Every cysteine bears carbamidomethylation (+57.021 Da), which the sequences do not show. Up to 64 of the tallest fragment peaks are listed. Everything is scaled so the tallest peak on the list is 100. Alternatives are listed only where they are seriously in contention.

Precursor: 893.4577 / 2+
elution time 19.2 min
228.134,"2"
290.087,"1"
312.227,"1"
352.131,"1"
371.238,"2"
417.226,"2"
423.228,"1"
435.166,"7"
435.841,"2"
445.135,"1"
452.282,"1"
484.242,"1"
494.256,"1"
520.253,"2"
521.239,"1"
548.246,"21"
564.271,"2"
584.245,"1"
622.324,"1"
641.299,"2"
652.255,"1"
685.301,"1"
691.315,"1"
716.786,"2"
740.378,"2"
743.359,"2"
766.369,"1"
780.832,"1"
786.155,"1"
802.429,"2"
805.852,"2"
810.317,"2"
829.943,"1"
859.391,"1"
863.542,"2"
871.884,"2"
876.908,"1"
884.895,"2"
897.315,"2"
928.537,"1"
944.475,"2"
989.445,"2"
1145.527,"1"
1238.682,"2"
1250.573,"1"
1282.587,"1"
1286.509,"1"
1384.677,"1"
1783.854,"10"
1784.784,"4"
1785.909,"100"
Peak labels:
- y3, 371.238
- y11, 1238.682
- y14++, 802.429
- b4, 435.166
- b5, 548.246
- b8, 859.391
- a5, 520.253
- p, 1785.909
Possible peptides:
#1 (pyro)-QAHDIPVDNIISEPVR (0.90)
Theoretical neutral mass: 1784.9057 Da; Explained intensity: 64%; Bond coverage: 5 of 15; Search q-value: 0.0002; Organism: Akkermansia muciniphila

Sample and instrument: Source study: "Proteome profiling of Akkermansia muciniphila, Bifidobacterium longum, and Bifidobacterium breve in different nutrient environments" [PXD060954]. Organism of origin: Akkermansia muciniphila ATCC BAA-835. The study asks how glycans shape growth and protein expression of Akkermansia muciniphila, Bifidobacterium breve and Bifidobacterium longum in monoculture and pairwise co-culture. Cultures were grown anaerobically for 24 h in BHI base medium alone or with glucose + N-acetylglucosamine, mucin or arabinoxylan, with three biological replicates each, and analysed by label-free proteomics. The sample: strain: ATCC BAA-835; treatment: monoculture; medium: BHI base medium; material: cell pellet; time: 24 h. Proteins were cut into peptides with trypsin. The instrument in this experiment was timsTOF Pro.